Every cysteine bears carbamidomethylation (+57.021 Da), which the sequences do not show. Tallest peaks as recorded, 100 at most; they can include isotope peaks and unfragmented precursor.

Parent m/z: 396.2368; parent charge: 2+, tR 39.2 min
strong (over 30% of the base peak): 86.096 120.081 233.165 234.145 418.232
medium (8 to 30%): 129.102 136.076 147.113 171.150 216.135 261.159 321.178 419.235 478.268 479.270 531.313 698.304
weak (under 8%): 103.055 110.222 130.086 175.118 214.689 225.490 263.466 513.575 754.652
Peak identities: 147.113 -> y1 | 234.145 -> y2 | 321.178 -> y3 | 418.232 -> y4 | 531.313 -> y5 | 261.159 -> b2 | 129.102 -> y1-H2O | 130.086 -> y1-NH3 | 216.135 -> y2-H2O | 233.165 -> a2 | 86.096 -> Imm-L/I | 120.081 -> Imm-F | 419.235 -> y4 13C
Call: LFIPSSK
Confidence: fairly high
Runners-up: IFIPSSK [very low]
Leucine and isoleucine cannot be told apart here.
Chemical formula: C38H62N8O10 | Precursor mass error: +0.2 ppm | Bond coverage: 5 of 6 | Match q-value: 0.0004 | Neutral mass: 790.459 Da

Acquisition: The specimen is from Homo sapiens. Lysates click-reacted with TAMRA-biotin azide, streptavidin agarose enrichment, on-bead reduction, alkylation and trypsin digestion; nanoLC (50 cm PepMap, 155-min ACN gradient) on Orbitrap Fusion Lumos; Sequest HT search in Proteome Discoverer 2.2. Sample conditions: strain: OSU-CLL; material: cells; treatment: alkyne-tagged analog 19; time: 2 h; extract: click-chemistry biotin azide streptavidin pull-down, tryptic digest. Enzyme: trypsin. Spectra were acquired by HCD fragmentation; the instrument was Orbitrap Fusion Lumos.